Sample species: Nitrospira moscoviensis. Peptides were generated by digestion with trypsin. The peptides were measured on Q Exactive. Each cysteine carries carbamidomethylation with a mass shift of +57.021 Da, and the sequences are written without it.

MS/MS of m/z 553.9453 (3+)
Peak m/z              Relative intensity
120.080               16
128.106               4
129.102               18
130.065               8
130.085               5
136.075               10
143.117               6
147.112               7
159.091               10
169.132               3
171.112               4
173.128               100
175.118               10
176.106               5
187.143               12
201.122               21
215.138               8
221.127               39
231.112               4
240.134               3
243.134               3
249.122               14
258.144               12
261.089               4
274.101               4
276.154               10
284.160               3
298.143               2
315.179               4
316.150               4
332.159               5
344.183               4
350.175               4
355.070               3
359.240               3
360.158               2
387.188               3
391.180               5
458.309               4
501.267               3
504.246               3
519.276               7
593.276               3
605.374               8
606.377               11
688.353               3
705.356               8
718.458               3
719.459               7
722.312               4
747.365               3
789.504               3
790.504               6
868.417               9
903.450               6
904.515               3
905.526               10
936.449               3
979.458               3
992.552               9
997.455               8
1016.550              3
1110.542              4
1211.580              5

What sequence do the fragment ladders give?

Taking the precursor at m/z 553.9453 with its charge of 3+, we get a neutral mass of 1658.814 Da.

The y series goes from the C-terminus, and its starting value is water plus a proton (19.018):
y1 147.112: +128.094 = K
y2 276.154: +129.042 = E
y3 391.180: +115.026 = D
y4 519.276: +128.096 = K
y5 705.356: +186.080 = W
y6 868.417: +163.061 = Y
y7 997.455: +129.038 = E
y8 1110.542: +113.087 = L/I
y9 1211.580: +101.038 = T
Whole peptide (MH+) minus the last y ion: 448.24 = a stretch of undetermined residues

These steps get as far as <448.24>TLEYWKDEK, leaving the gaps open. L = Leu or Ile.

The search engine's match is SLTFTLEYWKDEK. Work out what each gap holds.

448.24 Da is SLTF, whose residues add up to 448.232.
Its calculated mass is 1658.819 Da, and the precursor gives 1658.814.

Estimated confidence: high
What each peak is: 120.080 imm F | 129.102 y1-18 | 130.085 y1-17 | 136.075 imm Y | 147.112 y1 | 159.091 imm W | 173.128 a2 | 187.143 int LT-28 | 201.122 b2 | 215.138 int LT | 221.127 int TF-28 | 231.112 int TF-18 | 243.134 int LE | 249.122 int TF | 258.144 y2-18 | 276.154 y2 | 284.160 b3-18 | 315.179 int WK | 344.183 int TLE | 391.180 y3 | 501.267 y4-18 | 519.276 y4 | 705.356 y5 | 868.417 y6 | 997.455 y7 | 1110.542 y8 | 1211.580 y9
Likely co-fragmented peptide: LSDALFVLAR [z=2] - 175.118 y1 | 316.150 b3 | 359.240 y3 | 387.188 b4 | 458.309 y4 | 605.374 y5 | 718.458 y6 | 904.515 y8